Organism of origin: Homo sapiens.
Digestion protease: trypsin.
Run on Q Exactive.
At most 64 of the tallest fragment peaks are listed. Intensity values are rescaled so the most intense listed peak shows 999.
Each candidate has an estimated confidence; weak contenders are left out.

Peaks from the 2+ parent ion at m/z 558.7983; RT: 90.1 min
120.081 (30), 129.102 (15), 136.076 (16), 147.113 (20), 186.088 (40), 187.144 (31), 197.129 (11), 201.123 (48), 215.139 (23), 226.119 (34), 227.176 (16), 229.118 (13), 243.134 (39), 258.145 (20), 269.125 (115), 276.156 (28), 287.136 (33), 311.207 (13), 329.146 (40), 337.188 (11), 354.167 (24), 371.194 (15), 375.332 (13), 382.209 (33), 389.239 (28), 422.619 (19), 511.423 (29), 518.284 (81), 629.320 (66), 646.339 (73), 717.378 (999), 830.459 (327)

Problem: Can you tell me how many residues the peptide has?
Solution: 10 residues in total.

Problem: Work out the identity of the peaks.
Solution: y1-H2O = 129.10; y1 = 147.11; internal-EL-CO = 215.14; internal-EL = 243.13; y2-H2O = 258.15; b3-H2O = 269.13; y2 = 276.16; b3 = 287.14; internal-QAE = 329.15; b4-H2O = 382.21; y3 = 389.24; y4 = 518.28; y6 = 717.38; y7 = 830.46

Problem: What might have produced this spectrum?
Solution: QSALQAELEK
Probability correct: 85%
Not ruled out: QSALAQELEK (confidence 15%)
The peaks leave doubt about the order of one residue pair.

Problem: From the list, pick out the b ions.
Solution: b3.

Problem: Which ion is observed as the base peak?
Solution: Peak m/z 717.378 -> y6: the last 6 residues (QAELEK), charge 1+.

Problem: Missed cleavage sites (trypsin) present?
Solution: No.